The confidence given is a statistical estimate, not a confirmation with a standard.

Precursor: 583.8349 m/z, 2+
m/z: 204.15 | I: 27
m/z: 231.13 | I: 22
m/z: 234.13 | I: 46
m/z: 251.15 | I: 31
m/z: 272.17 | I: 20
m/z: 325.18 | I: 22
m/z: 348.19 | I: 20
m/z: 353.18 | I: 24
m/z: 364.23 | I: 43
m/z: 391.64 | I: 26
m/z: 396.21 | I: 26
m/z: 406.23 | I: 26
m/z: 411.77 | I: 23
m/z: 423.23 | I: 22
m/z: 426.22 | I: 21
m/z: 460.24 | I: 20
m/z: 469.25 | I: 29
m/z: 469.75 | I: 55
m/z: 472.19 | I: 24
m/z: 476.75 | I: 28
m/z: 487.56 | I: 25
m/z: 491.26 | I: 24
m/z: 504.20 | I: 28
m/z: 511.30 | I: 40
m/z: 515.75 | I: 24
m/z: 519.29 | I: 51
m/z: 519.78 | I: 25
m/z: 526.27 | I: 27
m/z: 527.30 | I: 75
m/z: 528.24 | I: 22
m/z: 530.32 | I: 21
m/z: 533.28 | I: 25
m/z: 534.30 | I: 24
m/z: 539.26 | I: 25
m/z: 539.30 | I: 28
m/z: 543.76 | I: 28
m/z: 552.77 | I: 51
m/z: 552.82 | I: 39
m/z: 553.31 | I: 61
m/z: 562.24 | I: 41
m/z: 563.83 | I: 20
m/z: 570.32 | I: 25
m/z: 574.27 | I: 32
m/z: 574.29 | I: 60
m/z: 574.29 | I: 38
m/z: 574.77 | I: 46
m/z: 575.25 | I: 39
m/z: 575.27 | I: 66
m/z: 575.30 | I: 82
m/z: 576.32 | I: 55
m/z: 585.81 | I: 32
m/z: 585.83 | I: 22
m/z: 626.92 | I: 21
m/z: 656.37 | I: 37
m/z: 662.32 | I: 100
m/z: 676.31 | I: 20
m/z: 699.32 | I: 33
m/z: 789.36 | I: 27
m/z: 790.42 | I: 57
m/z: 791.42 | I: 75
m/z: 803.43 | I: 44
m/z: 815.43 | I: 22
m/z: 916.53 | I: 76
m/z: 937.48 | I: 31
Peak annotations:
406.23,y4
656.37,y6 +HL
803.43,y7 +F
916.53,y8 +I
527.30,y9++ +H
251.15,b2 +LH
364.23,b3 +I
511.30,b4 +F
Best match: LHIFHLSTAK (confidence 0.99)
Monoisotopic mass: 1165.6608 Da | Precursor error: -4.7 ppm | Share of listed intensity explained: 16% | Backbone bonds with an ion: 5 of 9 | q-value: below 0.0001 | Precursor neutral mass: 1165.655 Da

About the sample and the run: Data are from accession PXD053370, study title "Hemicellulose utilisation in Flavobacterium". The sample was prepared from Flavobacterium sp. F52. Recorded for this sample: strain: DSM2064 (UW101); material: whole cells; medium: minimal A medium with xyloglucan. Protein digestion was performed with trypsin. Spectra from Orbitrap Fusion.